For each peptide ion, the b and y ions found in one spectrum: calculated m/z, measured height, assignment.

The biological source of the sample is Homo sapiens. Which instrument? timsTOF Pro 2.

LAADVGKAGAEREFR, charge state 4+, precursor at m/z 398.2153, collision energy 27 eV
322.19 | 4150 y2
371.19 | 3401 b4
432.72 | 2649 y7++
451.23 | 1350 y3
468.24 | 6001 y8++
532.29 | 2150 y9++
560.80 | 10000 y10++
607.33 | 2849 y4
610.33 | 6201 y11++
667.84 | 3450 y12++
703.36 | 3899 y13++
736.37 | 2500 y5
807.41 | 3101 y6
864.43 | 600 y7
935.47 | 2949 y8
1120.59 | 3550 y10

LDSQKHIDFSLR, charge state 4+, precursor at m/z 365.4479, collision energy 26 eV
288.20 | 2666 y2
355.19 | 5620 b6++
375.24 | 9619 y3
444.24 | 10000 y7++
522.30 | 7715 y4
637.33 | 7524 y5
709.36 | 2285 b6
750.41 | 5713 y6
822.45 | 3047 b7
887.47 | 4570 y7

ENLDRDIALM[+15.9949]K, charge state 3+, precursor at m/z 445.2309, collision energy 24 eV
294.15 | 5698 y2
407.23 | 7783 y3
431.74 | 9238 y7++
464.23 | 5381 b8++
478.27 | 7847 y4
489.26 | 10000 y8++
545.80 | 6455 y9++
591.35 | 3545 y5
602.82 | 6772 y10++
706.38 | 6392 y6
743.33 | 3228 b6
856.42 | 2974 b7

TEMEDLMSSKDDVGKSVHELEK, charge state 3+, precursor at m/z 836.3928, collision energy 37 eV
231.10 | 10000 b2
362.14 | 8472 b3
389.24 | 7178 y3
421.22 | 4275 y7++
491.18 | 4580 b4
513.78 | 9390 y9++
518.28 | 9312 y4
563.32 | 6260 y10++
606.21 | 4961 b5
620.83 | 4275 y11++
655.34 | 4275 y5
678.34 | 3740 y12++
691.78 | 6338 b12++
719.29 | 3206 b6
742.39 | 6489 y13++
754.41 | 4504 y6
785.91 | 3511 y14++
829.42 | 4351 y15++
833.87 | 3359 b15++
841.44 | 4121 y7
850.33 | 3511 b7
894.94 | 5649 y16++
951.49 | 9619 y17++
969.54 | 3740 y8
995.45 | 4961 b18++
1009.00 | 8320 y18++
1024.40 | 6108 b9
1026.56 | 3970 y9
1073.52 | 7710 y19++
1116.51 | 5342 b20++
1139.04 | 7251 y20++
1181.03 | 4351 b21++
1203.56 | 4504 y21++
1355.68 | 3281 y12
1382.55 | 2671 b12
1538.63 | 3281 b14

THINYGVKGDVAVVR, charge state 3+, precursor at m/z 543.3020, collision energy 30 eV
239.11 | 7388 b2
352.20 | 6343 b3
444.29 | 4478 y4
500.30 | 4104 y10++
543.36 | 4104 y5
581.83 | 4253 y11++
638.85 | 10000 y12++
658.39 | 5073 y6
686.33 | 4253 b6
695.40 | 4329 y13++
715.41 | 7241 y7
727.39 | 4553 b14++
785.39 | 2239 b7
843.50 | 3059 y8
913.49 | 1418 b8
942.57 | 2761 y9
1162.66 | 6118 y11